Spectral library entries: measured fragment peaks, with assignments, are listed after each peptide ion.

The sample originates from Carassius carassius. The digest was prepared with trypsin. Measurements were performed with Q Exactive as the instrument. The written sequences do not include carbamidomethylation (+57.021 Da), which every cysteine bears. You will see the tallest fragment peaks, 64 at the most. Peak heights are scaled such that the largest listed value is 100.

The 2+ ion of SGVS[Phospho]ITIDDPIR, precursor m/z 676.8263
pic 159.7807 / 1,
pic 162.5590 / 2,
pic 162.5702 / 2,
pic 162.6136 / 2,
pic 174.2373 / 2,
pic 175.1191 / 4 <y1>,
pic 186.6819 / 1,
pic 190.9191 / 1,
pic 244.1279 / 2 <b3>,
pic 246.1531 / 2,
pic 247.1079 / 8,
pic 265.1184 / 2,
pic 275.1021 / 2,
pic 285.1312 / 9,
pic 302.7413 / 2,
pic 311.2094 / 2,
pic 313.1500 / 13 <b4-H3PO4>,
pic 368.2263 / 3 <y3-NH3>,
pic 380.2329 / 2,
pic 385.2546 / 35 <y3>,
pic 398.2387 / 21,
pic 404.1437 / 2,
pic 418.7184 / 8,
pic 426.2345 / 14 <b5-H3PO4>,
pic 488.5617 / 2,
pic 500.2823 / 15 <y4>,
pic 527.2796 / 6 <b6-H3PO4>,
pic 544.2818 / 3,
pic 555.8136 / 4 <y10-H3PO4++>,
pic 615.3105 / 15 <y5>,
pic 618.8280 / 4,
pic 627.8401 / 3 <precursor-H3PO4++>,
pic 650.2072 / 5,
pic 673.8067 / 3,
pic 728.3936 / 21 <y6>,
pic 732.2968 / 3,
pic 737.8358 / 3,
pic 781.0316 / 3,
pic 829.4402 / 100 <y7>,
pic 870.3914 / 7,
pic 942.5197 / 14 <y8>,
pic 1007.7959 / 4,
pic 1011.5425 / 18 <y9-H3PO4>,
pic 1039.5400 / 6,
pic 1109.5248 / 5 <y9>
Match probability: 99%

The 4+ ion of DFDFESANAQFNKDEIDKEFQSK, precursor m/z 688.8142
pic 155.8038 / 1,
pic 162.4718 / 1,
pic 162.5259 / 3,
pic 162.5731 / 1,
pic 172.0762 / 2,
pic 175.0869 / 8,
pic 175.1189 / 2,
pic 186.0890 / 1 <int AN>,
pic 195.0332 / 1,
pic 200.1013 / 1 <int AQ>,
pic 209.9905 / 1,
pic 217.0972 / 6,
pic 217.1356 / 1,
pic 218.0806 / 2,
pic 234.1441 / 5 <y2>,
pic 235.1074 / 100 <a2>,
pic 249.1230 / 3 <int FE-CO>,
pic 263.1023 / 28 <b2>,
pic 277.1172 / 3 <int FE>,
pic 344.1941 / 2 <y3-H2O>,
pic 345.1748 / 2 <y3-NH3>,
pic 378.1285 / 13 <b3>,
pic 383.7083 / 2 <y6++>,
pic 384.4965 / 1,
pic 418.6534 / 2,
pic 455.1901 / 2,
pic 509.2744 / 3 <y4>,
pic 545.7918 / 3,
pic 546.7764 / 2,
pic 553.2875 / 2 <y9-H2O++>,
pic 604.0522 / 2,
pic 618.1952 / 2,
pic 638.3104 / 7 <y5>,
pic 650.0782 / 7,
pic 657.0165 / 3,
pic 671.3163 / 4 <y17+++>,
pic 700.6774 / 3,
pic 732.3385 / 3,
pic 743.3591 / 7 <y19+++>,
pic 766.4071 / 7 <y6>,
pic 767.3901 / 2,
pic 815.9340 / 3,
pic 830.7199 / 8 <y21+++>,
pic 878.4227 / 7 <y14++>,
pic 881.4381 / 4 <y7>,
pic 913.9529 / 7 <y15++>,
pic 962.4654 / 7 <y16-NH3++>,
pic 1006.4858 / 4 <y17++>,
pic 1041.4948 / 8 <y18-NH3++>,
pic 1105.4836 / 3,
pic 1114.5328 / 8 <y19++>,
pic 1627.8080 / 9 <y13>,
pic 1827.8754 / 16,
pic 1939.6559 / 3,
pic 1940.9313 / 28 <y16>,
pic 2011.9625 / 24 <y17>,
pic 2099.0000 / 53 <y18>,
pic 2100.9951 / 8,
pic 2210.0181 / 9 <y19-H2O>,
pic 2211.0488 / 8 <y19-NH3>,
pic 2229.0237 / 14,
pic 2375.0979 / 10 <y20>
Match probability: 99%